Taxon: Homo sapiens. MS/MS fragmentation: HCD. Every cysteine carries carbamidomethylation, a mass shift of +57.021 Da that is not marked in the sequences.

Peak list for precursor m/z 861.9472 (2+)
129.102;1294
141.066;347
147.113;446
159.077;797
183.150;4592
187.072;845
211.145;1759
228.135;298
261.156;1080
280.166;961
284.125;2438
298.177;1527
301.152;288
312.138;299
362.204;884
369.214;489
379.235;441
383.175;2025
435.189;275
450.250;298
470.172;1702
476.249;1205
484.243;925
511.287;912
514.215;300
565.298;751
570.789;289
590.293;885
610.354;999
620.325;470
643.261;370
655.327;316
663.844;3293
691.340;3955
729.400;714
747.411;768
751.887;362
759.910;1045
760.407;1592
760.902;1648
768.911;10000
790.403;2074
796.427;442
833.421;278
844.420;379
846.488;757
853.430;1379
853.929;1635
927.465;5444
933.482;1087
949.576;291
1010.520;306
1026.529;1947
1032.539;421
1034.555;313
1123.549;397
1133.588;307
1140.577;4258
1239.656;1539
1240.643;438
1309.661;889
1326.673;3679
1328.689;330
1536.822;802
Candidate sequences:
* GEPISVNVHVTNNTNK: very strong
Precursor mass error: +5.9 ppm
Intensity explained: 87%
Backbone bonds with an ion: 15 of 15
Protein match: Beta-arrestin-1 (ARRB1, P49407)
Location: 211-226
Observed mass: 1721.880 Da
Order taken from the database: none
Interpreted peaks:
129.102;1294 "y1-H2O"
141.066;347 "?"
147.113;446 "y1"
159.077;797 "a2"
183.150;4592 "int PI-CO"
187.072;845 "b2"
211.145;1759 "int PI"
228.135;298 "?"
261.156;1080 "y2"
280.166;961 "int PIS-H2O"
284.125;2438 "b3"
298.177;1527 "int PIS"
301.152;288 "int SVN"
312.138;299 "?"
362.204;884 "y3"
369.214;489 "?"
379.235;441 "?"
383.175;2025 "?"
435.189;275 "?"
450.250;298 "int VNVH"
470.172;1702 "?"
476.249;1205 "y4"
484.243;925 "b5"
511.287;912 "int PISVN"
514.215;300 "?"
565.298;751 "b6-H2O"
570.789;289 "y10^2+"
590.293;885 "y5"
610.354;999 "int PISVNV"
620.325;470 "y11^2+"
643.261;370 "?"
655.327;316 "y12-NH3^2+"
663.844;3293 "y12^2+"
691.340;3955 "y6"
729.400;714 "?"
747.411;768 "?"
751.887;362 "?"
759.910;1045 "y14-H2O^2+"
760.407;1592 "y14-NH3^2+"
760.902;1648 "y14-NH3^2+ isotope"
768.911;10000 "y14^2+"
790.403;2074 "y7"
796.427;442 "b8"
833.421;278 "y15^2+"
844.420;379 "?"
846.488;757 "?"
853.430;1379 "parent-NH3^2+"
853.929;1635 "parent-NH3^2+ isotope"
927.465;5444 "y8"
933.482;1087 "b9"
949.576;291 "?"
1010.520;306 "?"
1026.529;1947 "y9"
1032.539;421 "b10"
1034.555;313 "?"
1123.549;397 "y10-NH3"
1133.588;307 "b11"
1140.577;4258 "y10"
1239.656;1539 "y11"
1240.643;438 "?"
1309.661;889 "y12-NH3"
1326.673;3679 "y12"
1328.689;330 "?"
1536.822;802 "y14"